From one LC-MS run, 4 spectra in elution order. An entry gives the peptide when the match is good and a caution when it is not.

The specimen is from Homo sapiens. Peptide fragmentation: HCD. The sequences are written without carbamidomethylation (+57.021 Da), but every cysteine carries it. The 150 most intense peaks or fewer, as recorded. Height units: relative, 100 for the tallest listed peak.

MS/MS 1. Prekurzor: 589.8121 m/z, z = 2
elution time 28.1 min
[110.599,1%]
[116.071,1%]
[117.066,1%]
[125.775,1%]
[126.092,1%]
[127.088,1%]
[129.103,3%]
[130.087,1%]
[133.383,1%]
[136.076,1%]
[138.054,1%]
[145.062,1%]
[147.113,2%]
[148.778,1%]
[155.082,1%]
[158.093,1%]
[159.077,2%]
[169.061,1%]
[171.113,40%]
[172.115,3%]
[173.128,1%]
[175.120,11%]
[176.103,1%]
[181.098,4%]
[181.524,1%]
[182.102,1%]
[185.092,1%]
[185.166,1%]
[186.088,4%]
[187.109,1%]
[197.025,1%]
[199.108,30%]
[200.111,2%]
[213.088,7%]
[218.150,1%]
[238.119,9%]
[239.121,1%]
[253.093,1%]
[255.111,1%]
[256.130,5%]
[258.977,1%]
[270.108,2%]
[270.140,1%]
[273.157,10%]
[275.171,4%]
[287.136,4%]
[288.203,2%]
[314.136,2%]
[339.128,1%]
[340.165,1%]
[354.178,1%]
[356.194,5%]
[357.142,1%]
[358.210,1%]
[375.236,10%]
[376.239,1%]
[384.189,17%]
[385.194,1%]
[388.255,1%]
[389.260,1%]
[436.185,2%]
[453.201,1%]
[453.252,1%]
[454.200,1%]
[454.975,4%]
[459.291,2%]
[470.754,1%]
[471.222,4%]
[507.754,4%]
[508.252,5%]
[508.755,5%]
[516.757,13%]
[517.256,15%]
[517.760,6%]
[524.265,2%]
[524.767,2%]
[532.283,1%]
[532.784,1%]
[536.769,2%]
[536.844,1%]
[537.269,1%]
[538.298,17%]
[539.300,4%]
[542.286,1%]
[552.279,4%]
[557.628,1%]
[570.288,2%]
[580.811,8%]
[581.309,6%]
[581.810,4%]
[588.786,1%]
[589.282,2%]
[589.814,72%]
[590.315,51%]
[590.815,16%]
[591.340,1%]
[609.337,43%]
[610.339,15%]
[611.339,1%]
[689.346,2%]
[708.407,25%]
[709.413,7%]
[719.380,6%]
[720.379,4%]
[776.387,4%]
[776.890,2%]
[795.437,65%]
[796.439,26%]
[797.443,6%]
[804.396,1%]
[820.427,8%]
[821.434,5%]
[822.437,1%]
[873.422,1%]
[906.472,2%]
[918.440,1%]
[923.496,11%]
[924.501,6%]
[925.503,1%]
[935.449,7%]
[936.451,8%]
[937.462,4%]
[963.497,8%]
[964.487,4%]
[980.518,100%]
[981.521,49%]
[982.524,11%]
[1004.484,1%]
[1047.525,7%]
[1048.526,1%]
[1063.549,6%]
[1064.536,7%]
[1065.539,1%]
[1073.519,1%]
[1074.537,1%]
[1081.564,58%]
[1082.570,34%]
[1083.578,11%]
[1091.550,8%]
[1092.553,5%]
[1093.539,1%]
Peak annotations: y1 = 175.120 | y2 = 288.203 | y3 = 375.236 | y4 = 538.298 | y5 = 609.337 | y6 = 708.407 | y7 = 795.437 | y8 = 923.496 | y9 = 980.518 | y10 = 1081.564 | b2 = 199.108 | b3 = 256.130 | b4 = 384.189 | b5 = 471.222 | b6 = 570.288 | b8 = 804.396 | y1-17 = 158.093 | y3-17 = 358.210 | y8-17 = 906.472 | y9-17 = 963.497 | y10-18 = 1063.549 | y10-17 = 1064.536 | y10-18(2+) = 532.283 | b2-18 = 181.098 | b3-18 = 238.119 | b6-18 = 552.279 | a2 = 171.113 | a4 = 356.194 | p-18(2+) = 580.811 | p(2+) = 589.814 | TG internal = 159.077 | GQ internal = 186.088 | SV internal = 187.109 | TGQ internal = 287.136 | immonium Y = 136.076 | a2 M+1 = 172.115 | b2-18 M+1 = 182.102 | b2 M+1 = 200.111 | b3-18 M+1 = 239.121 | y3 M+1 = 376.239 | b4 M+1 = 385.194 | y10-18(2+) M+1 = 532.784 | y4 M+1 = 539.300 | p-18(2+) M+1 = 581.309 | p-18(2+) M+2 = 581.810 | p(2+) M+1 = 590.315 | p(2+) M+2 = 590.815 | y5 M+1 = 610.339 | y5 M+2 = 611.339 | y6 M+1 = 709.413 | y7 M+1 = 796.439 | y7 M+2 = 797.443 | y8 M+1 = 924.501 | y8 M+2 = 925.503 | y9 M+1 = 981.521 | y9 M+2 = 982.524 | y10-17 M+1 = 1065.539 | y10 M+1 = 1082.570 | y10 M+2 = 1083.578
Best match: PTGQSVAYSIR (prob. 99%)
Cleavages seen: 10 of 10
Observed mass: 1177.610 Da
Order not fixed by the main ion series: none

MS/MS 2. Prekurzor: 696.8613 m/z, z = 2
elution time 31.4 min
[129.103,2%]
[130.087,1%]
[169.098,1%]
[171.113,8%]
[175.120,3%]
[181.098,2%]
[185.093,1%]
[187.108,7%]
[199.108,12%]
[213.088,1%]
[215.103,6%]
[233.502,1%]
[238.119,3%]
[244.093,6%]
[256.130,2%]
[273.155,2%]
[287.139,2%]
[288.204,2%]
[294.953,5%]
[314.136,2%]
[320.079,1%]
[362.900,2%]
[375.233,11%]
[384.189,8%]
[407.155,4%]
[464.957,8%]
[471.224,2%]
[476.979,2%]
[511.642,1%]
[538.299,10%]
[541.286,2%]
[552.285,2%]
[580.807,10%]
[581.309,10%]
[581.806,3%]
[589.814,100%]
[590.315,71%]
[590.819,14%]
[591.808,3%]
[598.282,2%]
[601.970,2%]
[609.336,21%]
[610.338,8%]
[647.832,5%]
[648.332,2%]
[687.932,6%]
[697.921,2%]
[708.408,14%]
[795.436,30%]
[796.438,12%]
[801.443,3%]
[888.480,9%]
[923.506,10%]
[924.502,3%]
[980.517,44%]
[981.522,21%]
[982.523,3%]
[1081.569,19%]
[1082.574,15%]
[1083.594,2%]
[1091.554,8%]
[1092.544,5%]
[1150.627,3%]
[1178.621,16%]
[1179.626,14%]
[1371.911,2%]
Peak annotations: y1 = 175.120 | y2 = 288.204 | y3 = 375.233 | y4 = 538.299 | y5 = 609.336 | y6 = 708.408 | y7 = 795.436 | y9 = 980.517 | y10 = 1081.569 | y10(2+) = 541.286 | y11 = 1178.621 | y11(2+) = 589.814 | b2 = 215.103 | b6 = 598.282 | y11-18(2+) = 580.807 | a2 = 187.108 | VA internal = 171.113 | PT-18 internal = 181.098 | DP-28 internal = 185.093 | PT internal = 199.108 | DP internal = 213.088 | PTG-18 internal = 238.119 | PTG internal = 256.130 | DPT internal = 314.136 | PTGQ internal = 384.189 | PTGQS internal = 471.224 | y11-18(2+) M+1 = 581.309 | y11-18(2+) M+2 = 581.806 | y11(2+) M+1 = 590.315 | y11(2+) M+2 = 590.819 | y5 M+1 = 610.338 | y7 M+1 = 796.438 | y9 M+1 = 981.522 | y9 M+2 = 982.523 | y10 M+1 = 1082.574 | y11 M+1 = 1179.626
Best match: VDPTGQSVAYSIR (prob. 99%)
Cleavages seen: 10 of 12
Observed mass: 1391.708 Da
Order not fixed by the main ion series: V1-D2, G5-Q6

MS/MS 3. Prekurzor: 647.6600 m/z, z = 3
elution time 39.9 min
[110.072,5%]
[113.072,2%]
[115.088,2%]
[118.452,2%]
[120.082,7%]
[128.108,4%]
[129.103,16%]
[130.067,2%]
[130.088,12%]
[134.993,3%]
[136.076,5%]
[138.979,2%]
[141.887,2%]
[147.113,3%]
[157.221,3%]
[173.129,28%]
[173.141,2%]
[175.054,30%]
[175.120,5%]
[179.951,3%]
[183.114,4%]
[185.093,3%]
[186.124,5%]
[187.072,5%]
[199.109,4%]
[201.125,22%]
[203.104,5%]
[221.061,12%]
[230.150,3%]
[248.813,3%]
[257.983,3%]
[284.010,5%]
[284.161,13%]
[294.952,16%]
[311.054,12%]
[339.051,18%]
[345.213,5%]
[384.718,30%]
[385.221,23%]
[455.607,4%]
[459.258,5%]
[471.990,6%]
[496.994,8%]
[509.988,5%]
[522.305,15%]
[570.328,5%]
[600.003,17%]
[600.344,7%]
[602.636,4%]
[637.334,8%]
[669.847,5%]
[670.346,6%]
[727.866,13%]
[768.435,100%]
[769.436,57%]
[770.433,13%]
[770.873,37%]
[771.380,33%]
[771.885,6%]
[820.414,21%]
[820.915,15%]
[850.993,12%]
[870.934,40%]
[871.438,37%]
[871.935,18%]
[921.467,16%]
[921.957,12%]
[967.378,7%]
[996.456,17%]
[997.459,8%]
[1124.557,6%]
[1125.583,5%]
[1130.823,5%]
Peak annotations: y8 = 996.456 | y9 = 1124.557 | y11(2+) = 669.847 | y13(2+) = 770.873 | y14(2+) = 820.414 | y15(2+) = 870.934 | y16(2+) = 921.467 | b2 = 201.125 | b2-18 = 183.114 | b3-18 = 284.161 | a2 = 173.129 | immonium F = 120.082 | y11(2+) M+1 = 670.346 | y13(2+) M+1 = 771.380 | y13(2+) M+2 = 771.885 | y14(2+) M+1 = 820.915 | y15(2+) M+1 = 871.438 | y15(2+) M+2 = 871.935 | y8 M+1 = 997.459
Best match: VTTVSDLTKRNNMDFSI (prob. 90%)
Cleavages seen: 7 of 16
Observed mass: 1939.958 Da
Order not fixed by the main ion series: S5-D6, L7-T8, R10-I17

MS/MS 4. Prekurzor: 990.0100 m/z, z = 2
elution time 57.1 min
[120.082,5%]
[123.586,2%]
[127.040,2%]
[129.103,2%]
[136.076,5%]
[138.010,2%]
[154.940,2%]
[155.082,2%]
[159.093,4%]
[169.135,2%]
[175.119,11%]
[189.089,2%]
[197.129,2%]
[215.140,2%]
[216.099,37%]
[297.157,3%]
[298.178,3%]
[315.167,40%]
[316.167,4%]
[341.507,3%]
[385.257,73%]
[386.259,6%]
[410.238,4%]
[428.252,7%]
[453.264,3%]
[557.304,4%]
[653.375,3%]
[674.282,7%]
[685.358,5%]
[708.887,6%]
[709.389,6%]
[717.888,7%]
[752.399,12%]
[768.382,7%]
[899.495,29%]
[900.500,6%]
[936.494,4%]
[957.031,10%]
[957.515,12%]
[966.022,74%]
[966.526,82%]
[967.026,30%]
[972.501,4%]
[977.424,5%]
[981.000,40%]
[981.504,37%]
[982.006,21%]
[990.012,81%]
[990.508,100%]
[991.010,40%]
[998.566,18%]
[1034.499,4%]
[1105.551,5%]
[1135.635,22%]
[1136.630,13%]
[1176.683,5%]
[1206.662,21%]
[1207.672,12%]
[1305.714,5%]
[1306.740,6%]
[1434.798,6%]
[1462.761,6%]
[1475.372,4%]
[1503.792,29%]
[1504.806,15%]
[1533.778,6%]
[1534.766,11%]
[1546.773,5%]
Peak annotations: y1 = 175.119 | y3 = 385.257 | y5 = 557.304 | y6 = 685.358 | y8 = 899.495 | y9 = 998.566 | y10 = 1135.635 | y11 = 1206.662 | y12 = 1305.714 | y12(2+) = 653.375 | y13 = 1434.798 | y13(2+) = 717.888 | y13-18(2+) = 708.887 | p-17(2+) = 981.000 | TL-18 internal = 197.129 | TL internal = 215.140 | y3 M+1 = 386.259 | y13-18(2+) M+1 = 709.389 | y8 M+1 = 900.500 | p-17(2+) M+1 = 981.504 | p-17(2+) M+2 = 982.006 | y10 M+1 = 1136.630 | y11 M+1 = 1207.672
Best match: [Carbamyl]-QVICEVAHVTLQGDPLR picked at isotope +1 (prob. 55%); else [Carbamyl]-Q[Deamidated]VICEVAHVTLQGDPLR (prob. 35%)
The extra dalton could be deamidation or an isotope peak.
Observed mass: 1978.005 Da (M+1 peak)